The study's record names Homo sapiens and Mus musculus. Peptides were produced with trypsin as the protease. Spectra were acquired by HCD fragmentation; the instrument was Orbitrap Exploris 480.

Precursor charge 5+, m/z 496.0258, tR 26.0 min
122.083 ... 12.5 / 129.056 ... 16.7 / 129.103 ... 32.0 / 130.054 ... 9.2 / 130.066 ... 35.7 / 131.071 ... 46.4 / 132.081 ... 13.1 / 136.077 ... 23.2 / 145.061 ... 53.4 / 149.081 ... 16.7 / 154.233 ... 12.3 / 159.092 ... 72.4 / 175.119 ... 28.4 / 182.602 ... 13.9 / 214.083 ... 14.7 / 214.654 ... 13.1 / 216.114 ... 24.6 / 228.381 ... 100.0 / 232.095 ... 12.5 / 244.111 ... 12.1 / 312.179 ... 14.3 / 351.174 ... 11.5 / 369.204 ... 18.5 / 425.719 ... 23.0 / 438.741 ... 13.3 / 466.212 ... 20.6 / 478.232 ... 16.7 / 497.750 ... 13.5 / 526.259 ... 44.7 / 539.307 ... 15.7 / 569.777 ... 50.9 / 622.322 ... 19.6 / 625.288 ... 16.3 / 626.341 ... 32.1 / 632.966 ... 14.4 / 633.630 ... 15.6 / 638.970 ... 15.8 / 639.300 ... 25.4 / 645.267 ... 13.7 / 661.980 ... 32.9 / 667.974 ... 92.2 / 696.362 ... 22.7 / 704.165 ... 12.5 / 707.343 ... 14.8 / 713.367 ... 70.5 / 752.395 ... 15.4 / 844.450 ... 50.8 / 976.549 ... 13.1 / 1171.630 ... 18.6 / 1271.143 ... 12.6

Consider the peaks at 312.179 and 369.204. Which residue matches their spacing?
Gap 57.025: glycine (G), residue mass 57.021.

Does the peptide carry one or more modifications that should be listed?
No, none to report.

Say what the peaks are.
y20³⁺ = 667.974, imm. W = 159.092, y7 = 713.367, b2 = 145.061, y12²⁺ = 569.777, y11²⁺ = 526.259, y6 = 626.341, y1 = 175.119, y19³⁺+i = 639.300, int. GW-CO = 216.114, imm. Y = 136.077, y8²⁺ = 425.719, b10-H2O²⁺ = 466.212, y3 = 369.204, y13-H2O²⁺ = 625.288, y19³⁺ = 638.970, y5 = 539.307, b3-H2O = 214.083, y2 = 312.179, y10²⁺ = 497.750, b3 = 232.095, int. GW = 244.111, y11³⁺ = 351.174

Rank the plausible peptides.
SGSGWSSSRGPYESGSGHSSGLGHR, 0.99

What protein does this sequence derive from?
Hornerin (HRNR, Q86YZ3, Homo sapiens), residues 1029 to 1053.

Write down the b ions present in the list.
b2 and b3.